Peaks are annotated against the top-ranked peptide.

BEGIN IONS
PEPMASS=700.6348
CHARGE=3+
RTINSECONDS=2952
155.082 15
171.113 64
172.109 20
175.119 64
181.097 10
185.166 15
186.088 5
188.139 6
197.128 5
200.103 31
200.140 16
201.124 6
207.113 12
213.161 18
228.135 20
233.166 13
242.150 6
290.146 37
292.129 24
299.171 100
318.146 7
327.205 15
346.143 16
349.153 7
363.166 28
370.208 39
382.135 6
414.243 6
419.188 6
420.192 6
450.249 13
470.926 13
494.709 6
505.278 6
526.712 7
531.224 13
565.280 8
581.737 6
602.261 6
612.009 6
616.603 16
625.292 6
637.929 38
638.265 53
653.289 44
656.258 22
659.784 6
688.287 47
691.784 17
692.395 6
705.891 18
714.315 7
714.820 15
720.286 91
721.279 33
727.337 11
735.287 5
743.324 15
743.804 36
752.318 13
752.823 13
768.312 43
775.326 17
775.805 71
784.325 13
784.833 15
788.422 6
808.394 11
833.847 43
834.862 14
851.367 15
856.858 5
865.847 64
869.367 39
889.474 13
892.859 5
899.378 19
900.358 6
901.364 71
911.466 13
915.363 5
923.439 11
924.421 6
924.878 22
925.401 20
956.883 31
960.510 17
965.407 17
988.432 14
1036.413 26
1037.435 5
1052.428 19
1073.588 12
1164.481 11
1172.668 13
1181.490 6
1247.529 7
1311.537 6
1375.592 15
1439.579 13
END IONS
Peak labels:
175.119 → y1
290.146 → y2
419.188 → y3
653.289 → y5
768.312 → y6
1036.413 → y8
1164.481 → y9
656.258 → y10 2+
691.784 → y11 2+
1439.579 → y12
720.286 → y12 2+
784.325 → y13 2+
865.847 → y14 2+
901.364 → y15 2+
965.407 → y16 2+
171.113 → b2
299.171 → b3
370.208 → b4
318.146 → y5-H2O 2+
688.287 → y12-CH4SO 2+
752.318 → y13-CH4SO 2+
775.805 → y13-NH3 2+
833.847 → y14-CH4SO 2+
869.367 → y15-CH4SO 2+
892.859 → y15-NH3 2+
956.883 → y16-NH3 2+
172.109 → internal QA-CO
186.088 → internal QG
200.103 → internal QA
242.150 → internal IQ
292.129 → internal YQ
349.153 → internal YQG
363.166 → internal QAY
752.823 → y13-CH4SO 2+ M+1
784.833 → y13 2+ M+1
Peptide call: GIQAYQGAM[Oxidation]QHMDSFEDR
Confidence: tentative
Not ruled out: GIQAYQGAMQHM[Oxidation]DSFEDR [tentative]

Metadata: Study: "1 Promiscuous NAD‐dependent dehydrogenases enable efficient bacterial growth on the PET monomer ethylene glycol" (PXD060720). The sample was sourced from Paracoccus denitrificans SD1. Conditions of this sample: material: cells. Cleaved with trypsin. Tandem mass spectra were obtained on Orbitrap Exploris 480 by means of HCD fragmentation.